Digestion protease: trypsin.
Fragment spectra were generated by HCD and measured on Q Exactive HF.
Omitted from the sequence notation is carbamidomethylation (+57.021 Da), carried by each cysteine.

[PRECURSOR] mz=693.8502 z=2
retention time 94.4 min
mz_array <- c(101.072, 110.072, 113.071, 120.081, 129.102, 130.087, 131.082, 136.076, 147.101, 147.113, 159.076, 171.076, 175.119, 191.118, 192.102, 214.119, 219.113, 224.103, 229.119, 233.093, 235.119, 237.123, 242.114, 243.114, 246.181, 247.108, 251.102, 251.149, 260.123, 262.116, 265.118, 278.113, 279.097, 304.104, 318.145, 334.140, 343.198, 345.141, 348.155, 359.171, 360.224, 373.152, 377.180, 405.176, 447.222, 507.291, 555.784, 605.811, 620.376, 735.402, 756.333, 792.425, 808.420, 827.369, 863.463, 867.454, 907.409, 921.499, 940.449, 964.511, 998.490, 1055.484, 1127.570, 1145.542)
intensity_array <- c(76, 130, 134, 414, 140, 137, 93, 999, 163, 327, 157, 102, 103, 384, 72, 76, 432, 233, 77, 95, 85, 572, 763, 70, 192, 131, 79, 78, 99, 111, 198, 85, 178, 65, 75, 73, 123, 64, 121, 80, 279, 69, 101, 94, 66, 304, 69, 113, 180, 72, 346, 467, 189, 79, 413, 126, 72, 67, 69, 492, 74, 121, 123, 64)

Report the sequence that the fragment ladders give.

Neutral mass 1385.686 Da (precursor m/z 693.8502, 2+).

The y-ion series, read from the C-terminus, with a start of 19.018 (water plus a proton):
y1 147.113: +128.095 = K
y2 246.181: +99.068 = V
y3 360.224: +114.043 = N
y4 507.291: +147.067 = F
y5 620.376: +113.085 = L/I
y6 735.402: +115.026 = D
y7 792.425: +57.023 = G
y8 863.463: +71.038 = A
y9 964.511: +101.048 = T
y10 1127.570: +163.059 = Y
Final y -> MH+: 259.12 = a gap consistent with K + M

Stepping through the b ions from the N-terminus, beginning from a proton (1.007):
b2 159.076: +158.069 = a gap consistent with A + S, or G + T
b3 260.123: +101.047 = T

The steps fix <158.069>TYTAGDLFNVK, where a mass stands for residues that they leave open. I and L are not distinguished.

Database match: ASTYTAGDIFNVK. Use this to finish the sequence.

AS weighs 158.069, for the gap of 158.069.
Total: 1385.683 Da calculated, 1385.686 Da from the precursor.

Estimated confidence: secure
Matched peaks: immonium Y at 136.076, b3-18 at 242.114, internal-TY-28 at 237.123, y9 at 964.511, y7 at 792.425, immonium F at 120.081, y8 at 863.463, y1 at 147.113, y4 at 507.291, y3 at 360.224, internal-TY at 265.118, y2 at 246.181, y5 at 620.376, b2 at 159.076, y1-18 at 129.102, y1-17 at 130.087, internal-TY-18 at 247.108, y3-17 at 343.198, y10 at 1127.570, y11-18(2+) at 605.811, internal-FN at 262.116, b3 at 260.123, b4-18 at 405.176, a2 at 131.082, internal-DI at 229.119, internal-NV at 214.119, y6 at 735.402, internal-TAGD at 345.141